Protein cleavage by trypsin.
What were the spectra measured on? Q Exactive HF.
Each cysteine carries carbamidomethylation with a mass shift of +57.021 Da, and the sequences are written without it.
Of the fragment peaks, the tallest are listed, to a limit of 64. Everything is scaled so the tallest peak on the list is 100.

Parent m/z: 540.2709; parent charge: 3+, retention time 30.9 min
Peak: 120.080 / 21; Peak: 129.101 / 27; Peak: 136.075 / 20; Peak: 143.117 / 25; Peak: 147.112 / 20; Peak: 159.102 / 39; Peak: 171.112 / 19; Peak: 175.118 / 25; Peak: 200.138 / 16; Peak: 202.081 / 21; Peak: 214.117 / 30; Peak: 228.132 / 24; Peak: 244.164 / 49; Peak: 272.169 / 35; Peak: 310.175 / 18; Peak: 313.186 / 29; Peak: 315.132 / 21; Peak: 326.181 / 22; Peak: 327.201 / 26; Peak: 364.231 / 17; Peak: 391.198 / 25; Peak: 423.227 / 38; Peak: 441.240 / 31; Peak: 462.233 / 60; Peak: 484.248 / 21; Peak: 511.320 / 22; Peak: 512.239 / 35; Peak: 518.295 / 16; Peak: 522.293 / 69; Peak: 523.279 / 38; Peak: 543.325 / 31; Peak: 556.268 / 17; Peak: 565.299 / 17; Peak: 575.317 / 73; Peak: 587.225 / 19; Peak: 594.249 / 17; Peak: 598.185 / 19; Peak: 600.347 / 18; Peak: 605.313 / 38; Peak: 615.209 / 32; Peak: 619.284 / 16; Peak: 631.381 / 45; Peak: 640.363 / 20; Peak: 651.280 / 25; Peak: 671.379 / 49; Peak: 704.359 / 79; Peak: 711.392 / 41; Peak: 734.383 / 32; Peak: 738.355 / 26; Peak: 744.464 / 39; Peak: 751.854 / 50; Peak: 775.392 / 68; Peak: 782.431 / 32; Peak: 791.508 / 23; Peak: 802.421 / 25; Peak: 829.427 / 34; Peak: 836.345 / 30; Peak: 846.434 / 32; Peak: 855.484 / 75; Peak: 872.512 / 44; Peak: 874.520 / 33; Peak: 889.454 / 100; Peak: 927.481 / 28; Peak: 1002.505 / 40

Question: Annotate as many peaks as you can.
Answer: y1-H2O = 129.101 | y1 = 147.112 | b2 = 202.081 | y2 = 244.164 | internal-AGLA = 313.186 | y3-CH4SO = 327.201 | y3 = 391.198 | y4 = 462.233 | y5-CH4SO = 511.320 | b6-H2O = 512.239 | y5 = 575.317 | y6-CH4SO = 640.363 | y6 = 704.359 | y7 = 775.392 | y8-CH4SO = 782.431 | y8 = 846.434

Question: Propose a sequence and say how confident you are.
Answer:
1. SNSAGLAATAAELAM[+15.9949]PK [99%]